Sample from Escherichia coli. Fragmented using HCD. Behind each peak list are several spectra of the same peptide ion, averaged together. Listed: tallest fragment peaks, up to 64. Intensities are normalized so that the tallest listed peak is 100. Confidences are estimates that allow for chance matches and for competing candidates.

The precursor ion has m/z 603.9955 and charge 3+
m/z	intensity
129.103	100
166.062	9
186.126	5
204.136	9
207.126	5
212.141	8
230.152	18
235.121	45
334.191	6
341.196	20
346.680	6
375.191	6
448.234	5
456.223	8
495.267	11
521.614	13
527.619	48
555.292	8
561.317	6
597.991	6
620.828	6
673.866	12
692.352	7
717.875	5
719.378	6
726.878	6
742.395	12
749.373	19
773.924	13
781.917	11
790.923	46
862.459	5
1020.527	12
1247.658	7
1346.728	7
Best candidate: TKPHVN[Methyl]VGTIGHVDHGK
Assignment confidence: confident
Competing matches: none close
Modifications: methylation on N6; Elemental formula: C79H128N26O23; Explained intensity: 88%; Bonds covered: 12 of 16
Fragment matches:
m/z 204.136: y2
m/z 341.196: y3
m/z 456.223: y4
m/z 555.292: y5
m/z 692.352: y6
m/z 346.680: y6^2
m/z 749.373: y7
m/z 375.191: y7^2
m/z 862.459: y8
m/z 1020.527: y10
m/z 1247.658: y12
m/z 1346.728: y13
m/z 673.866: y13^2
m/z 742.395: y14^2
m/z 495.267: y14^3
m/z 790.923: y15^2
m/z 527.619: y15^3
m/z 230.152: b2
m/z 129.103: y1-H2O
m/z 186.126: y2-H2O
m/z 781.917: y15-H2O^2
m/z 212.141: b2-H2O
m/z 597.991: parent-H2O^3
m/z 207.126: internal-PH-CO
m/z 235.121: internal-PH
m/z 334.191: internal-PHV
m/z 561.317: internal-PHVN[Methyl]V